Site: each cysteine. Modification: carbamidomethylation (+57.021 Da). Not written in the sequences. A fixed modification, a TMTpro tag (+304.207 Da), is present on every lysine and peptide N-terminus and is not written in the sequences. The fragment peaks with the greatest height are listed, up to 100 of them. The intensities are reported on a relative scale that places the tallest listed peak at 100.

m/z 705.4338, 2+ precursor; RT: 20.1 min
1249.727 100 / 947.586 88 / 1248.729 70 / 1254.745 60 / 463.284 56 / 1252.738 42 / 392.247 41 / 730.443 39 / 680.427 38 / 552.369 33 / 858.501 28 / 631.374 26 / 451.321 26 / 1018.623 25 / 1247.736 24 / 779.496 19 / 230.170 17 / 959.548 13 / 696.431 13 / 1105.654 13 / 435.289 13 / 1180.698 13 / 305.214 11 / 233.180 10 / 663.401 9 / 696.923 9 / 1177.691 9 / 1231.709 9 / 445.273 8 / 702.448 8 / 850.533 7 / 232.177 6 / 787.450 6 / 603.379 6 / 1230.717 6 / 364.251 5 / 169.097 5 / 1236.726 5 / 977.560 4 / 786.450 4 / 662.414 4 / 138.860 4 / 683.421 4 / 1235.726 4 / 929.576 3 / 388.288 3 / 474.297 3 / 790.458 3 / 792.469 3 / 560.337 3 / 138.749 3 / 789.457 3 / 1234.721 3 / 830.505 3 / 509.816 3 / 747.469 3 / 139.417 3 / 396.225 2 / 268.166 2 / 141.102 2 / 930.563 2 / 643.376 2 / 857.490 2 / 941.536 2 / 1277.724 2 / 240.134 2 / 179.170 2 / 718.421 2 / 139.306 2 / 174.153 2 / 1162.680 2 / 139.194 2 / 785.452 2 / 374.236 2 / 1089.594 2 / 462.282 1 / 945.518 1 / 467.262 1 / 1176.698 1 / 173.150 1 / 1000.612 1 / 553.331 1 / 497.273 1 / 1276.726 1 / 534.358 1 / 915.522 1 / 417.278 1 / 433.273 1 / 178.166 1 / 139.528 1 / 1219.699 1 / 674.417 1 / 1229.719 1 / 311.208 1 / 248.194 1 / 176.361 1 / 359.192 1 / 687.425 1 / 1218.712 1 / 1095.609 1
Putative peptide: SAPAVQTK
Est. probability: 99%
Runners-up: none close
Molecular formula: C50[13C]14H110N12[15N]4O18 | Monoisotopic mass: 1408.8535 Da | Bond coverage: 7 of 7 | Protein: Trifunctional enzyme subunit beta, mitochondrial (Hadhb, Q99JY0) | Species: Mus musculus | Precursor neutral mass: 1408.853 Da | Cleavage: one end was not made by the enzyme | Residues the ladder does not order: none
Matched peaks:
141.102 int. AP-CO
169.097 int. AP
240.134 int. APA
268.166 int. PAV
305.214 whole tag
364.251 a1
392.247 b1
396.225 int. PAVQ
435.289 a2
445.273 b2-H2O
451.321 y1
463.284 b2
474.297 y6++
497.273 int. PAVQT
509.816 y7++
534.358 y2-H2O
552.369 y2
560.337 b3
603.379 a4
631.374 b4
662.414 y3-H2O
663.401 y3-NH3
680.427 y3
696.431 p-H2O++
696.923 p-NH3++
702.448 a5
730.443 b5
779.496 y4
830.505 a6
850.533 y5
858.501 b6
929.576 y6-H2O
930.563 y6-NH3
941.536 b7-H2O
947.586 y6
959.548 b7
1000.612 y7-H2O
1018.623 y7

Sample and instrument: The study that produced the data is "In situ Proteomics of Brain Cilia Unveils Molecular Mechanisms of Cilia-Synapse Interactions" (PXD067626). The sample originates from Mus musculus. Proximity biotinylation with an Arl13b-TurboID knock-in mouse was used to map the proteome of primary cilia in brain and compare it with kidney cilia. Streptavidin-enriched biotinylated proteins from TurboID and control tissues were quantified by multiplexed TMTpro proteomics after high-pH fractionation. Recorded for this sample: extract: streptavidin-enriched biotinylated proteins; fraction: fraction 7. enzyme=trypsin. MS2 fragmentation method: HCD.